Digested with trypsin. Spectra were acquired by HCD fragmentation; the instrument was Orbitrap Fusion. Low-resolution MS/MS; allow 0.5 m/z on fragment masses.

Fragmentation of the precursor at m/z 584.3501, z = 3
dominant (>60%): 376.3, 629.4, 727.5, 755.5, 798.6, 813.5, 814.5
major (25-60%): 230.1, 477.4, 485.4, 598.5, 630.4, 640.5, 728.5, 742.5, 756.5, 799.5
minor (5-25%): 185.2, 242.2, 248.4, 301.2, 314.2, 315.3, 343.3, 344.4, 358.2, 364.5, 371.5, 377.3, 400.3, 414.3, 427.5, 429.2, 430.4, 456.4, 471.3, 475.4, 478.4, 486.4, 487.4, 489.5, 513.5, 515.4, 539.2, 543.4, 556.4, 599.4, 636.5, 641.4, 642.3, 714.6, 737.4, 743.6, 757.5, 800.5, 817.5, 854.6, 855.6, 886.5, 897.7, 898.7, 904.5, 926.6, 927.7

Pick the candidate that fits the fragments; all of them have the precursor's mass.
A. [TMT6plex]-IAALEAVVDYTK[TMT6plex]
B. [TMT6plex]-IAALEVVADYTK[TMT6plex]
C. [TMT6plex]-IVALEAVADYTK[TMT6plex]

Candidate A, [TMT6plex]-IAALEAVVDYTK[TMT6plex].

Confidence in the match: almost certain
Annotation: a1+ (315.3); b1+ (343.3); y1+ (376.3); y1+ M+1 (377.3); b2+ (414.3); y2+ (477.4); y2+ M+1 (478.4); b3+ (485.4); b9++ (556.4); b4+ (598.5); b4+ M+1 (599.4); y3+ (640.5); y3+ M+1 (641.4); b5+ (727.5); b5+ M+1 (728.5); y4+ (755.5); y4+ M+1 (756.5); b6+ (798.6); b6+ M+1 (799.5); y5+ (854.6); y5+ M+1 (855.6); b7+ (897.7); b7+ M+1 (898.7)